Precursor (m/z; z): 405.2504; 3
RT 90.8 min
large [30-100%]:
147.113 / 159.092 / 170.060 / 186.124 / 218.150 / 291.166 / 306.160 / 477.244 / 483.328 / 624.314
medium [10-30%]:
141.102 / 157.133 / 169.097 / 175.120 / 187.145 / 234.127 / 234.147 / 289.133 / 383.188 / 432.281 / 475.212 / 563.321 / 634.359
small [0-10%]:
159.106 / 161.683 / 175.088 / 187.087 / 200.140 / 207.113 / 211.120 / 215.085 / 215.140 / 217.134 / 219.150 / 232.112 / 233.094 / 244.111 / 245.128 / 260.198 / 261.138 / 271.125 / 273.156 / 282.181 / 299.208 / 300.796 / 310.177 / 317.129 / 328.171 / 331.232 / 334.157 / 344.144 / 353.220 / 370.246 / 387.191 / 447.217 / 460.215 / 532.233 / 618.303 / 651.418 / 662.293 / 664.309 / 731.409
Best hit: ALK(+57.02)IPAMTIAK (0.40) / (+57.02)-ALKIPAMTIAK (0.35)
Measured neutral mass: 1212.729 Da
Fragment annotation, taking the likeliest candidate: 147.113 -> y1 | 218.150 -> y2 | 331.232 -> y3 | 432.281 -> y4 | 563.321 -> y5 | 634.359 -> y6 | 731.409 -> y7 | 370.246 -> b3 | 483.328 -> b4 | 651.418 -> b6 | 200.140 -> y2-H2O | 273.156 -> y5-H2O²⁺ | 353.220 -> b3-NH3 | 282.181 -> b5-NH3²⁺ | 157.133 -> a2

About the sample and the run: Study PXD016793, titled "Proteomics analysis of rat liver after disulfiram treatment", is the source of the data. organism=Rattus norvegicus. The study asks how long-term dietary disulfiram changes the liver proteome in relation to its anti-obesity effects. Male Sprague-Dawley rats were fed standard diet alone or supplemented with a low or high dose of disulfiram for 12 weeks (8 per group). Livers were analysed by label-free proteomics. Sample conditions: strain: Sprague-Dawley; material: liver; treatment: none (standard diet alone); dose: 0 mg/kg body weight; medium: standard diet; time: 12 weeks. Enzyme used for proteolysis: trypsin. The peptide ions were fragmented by HCD; the mass spectrometer was Q Exactive.